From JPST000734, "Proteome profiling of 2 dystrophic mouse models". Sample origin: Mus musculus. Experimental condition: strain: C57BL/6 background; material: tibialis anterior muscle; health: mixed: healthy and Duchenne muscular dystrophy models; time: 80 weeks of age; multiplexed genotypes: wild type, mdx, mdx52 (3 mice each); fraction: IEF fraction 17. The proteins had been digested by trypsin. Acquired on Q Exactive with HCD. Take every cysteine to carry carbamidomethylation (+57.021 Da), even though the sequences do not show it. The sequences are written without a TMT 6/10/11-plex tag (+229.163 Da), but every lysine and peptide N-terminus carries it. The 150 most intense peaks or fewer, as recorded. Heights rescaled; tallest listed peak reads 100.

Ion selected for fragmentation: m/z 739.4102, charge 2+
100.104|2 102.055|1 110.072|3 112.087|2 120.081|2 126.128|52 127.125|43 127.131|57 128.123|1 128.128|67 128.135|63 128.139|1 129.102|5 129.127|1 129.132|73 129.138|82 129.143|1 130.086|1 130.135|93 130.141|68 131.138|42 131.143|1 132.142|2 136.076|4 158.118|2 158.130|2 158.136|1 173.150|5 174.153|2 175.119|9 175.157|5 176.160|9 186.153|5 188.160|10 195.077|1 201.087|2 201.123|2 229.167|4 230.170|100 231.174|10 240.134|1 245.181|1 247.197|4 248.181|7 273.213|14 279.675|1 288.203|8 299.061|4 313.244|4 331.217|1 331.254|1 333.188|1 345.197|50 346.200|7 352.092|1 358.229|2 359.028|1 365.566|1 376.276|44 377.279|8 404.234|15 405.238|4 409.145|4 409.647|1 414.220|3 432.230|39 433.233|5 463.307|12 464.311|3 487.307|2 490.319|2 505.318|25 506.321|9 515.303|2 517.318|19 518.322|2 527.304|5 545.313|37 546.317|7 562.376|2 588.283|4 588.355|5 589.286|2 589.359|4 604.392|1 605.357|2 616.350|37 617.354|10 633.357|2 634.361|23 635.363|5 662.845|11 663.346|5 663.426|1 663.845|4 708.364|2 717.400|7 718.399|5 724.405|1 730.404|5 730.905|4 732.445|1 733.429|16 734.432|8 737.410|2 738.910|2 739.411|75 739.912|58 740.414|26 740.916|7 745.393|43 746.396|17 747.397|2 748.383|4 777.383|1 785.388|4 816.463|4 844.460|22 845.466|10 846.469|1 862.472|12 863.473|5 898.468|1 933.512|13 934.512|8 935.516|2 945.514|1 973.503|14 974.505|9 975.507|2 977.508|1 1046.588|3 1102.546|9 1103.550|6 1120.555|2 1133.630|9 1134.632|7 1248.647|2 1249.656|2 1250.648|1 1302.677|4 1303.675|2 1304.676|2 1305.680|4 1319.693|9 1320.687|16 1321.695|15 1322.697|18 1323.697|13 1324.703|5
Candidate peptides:
1. DSLAEVEEK (confidence 99%)
Modifications: only the fixed ones
Calculated mass: 1476.8077 Da
Cleavages seen: 8 of 8
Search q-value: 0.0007
Source protein: Leucine-rich repeat flightless-interacting protein 1 (Lrrfip1, Q3UZ39)
Position in protein: 106-114
Species: Mus musculus
Observed mass: 1476.806 Da
What each peak is: intact tag 230.170, reporter ion 130.135, reporter ion 129.138, p++ 739.411, reporter ion 129.132, reporter ion 130.141, reporter ion 128.128, reporter ion 128.135, p++ M+1 739.912, reporter ion 127.131, reporter ion 126.128, b(1) 345.197, y(1) 376.276, reporter ion 127.125, b(5) 745.393, reporter ion 131.138, b(2) 432.230, b(4) 616.350, b(3) 545.313, p++ M+2 740.414, y(2) 505.318, y(3) 634.361, b(6) 844.460, a(3) 517.318, b(5) M+1 746.396, y(4) 733.429, a(2) 404.234, b(7) 973.503, y(6) 933.512, y(5) 862.472, b(6) M+1 845.466, intact tag M+1 231.174, b(4) M+1 617.354, y(2) M+1 506.321, b(8) 1102.546, y(8) 1133.630, b(7) M+1 974.505, y(6) M+1 934.512, y(1) M+1 377.279, y(4) M+1 734.432, b(1) M+1 346.200, b(3) M+1 546.317, p++ M+3 740.916, a(5) 717.400, y(8) M+1 1134.632, b(8) M+1 1103.550, b(3)-H2O 527.304, y(5) M+1 863.473, y(3) M+1 635.363, p-H2O++ 730.404, a(5) M+1 718.399, a(4) 588.355, b(2) M+1 433.233, a(6) 816.463, p-H2O++ M+1 730.905, a(2) M+1 405.238, a(4) M+1 589.359, y(7) 1046.588, b(2)-H2O 414.220, y(2)-H2O 487.307, a(3) M+1 518.322, y(6) M+2 935.516, int(SL) 201.123, b(7) M+2 975.507, int(AE) 201.087, reporter ion M+1 132.142, b(5) M+2 747.397, b(6) M+2 846.469, reporter ion 129.143, reporter ion 128.123, reporter ion 129.127, imm E 102.055, reporter ion 131.143, reporter ion 128.139, a(7) 945.514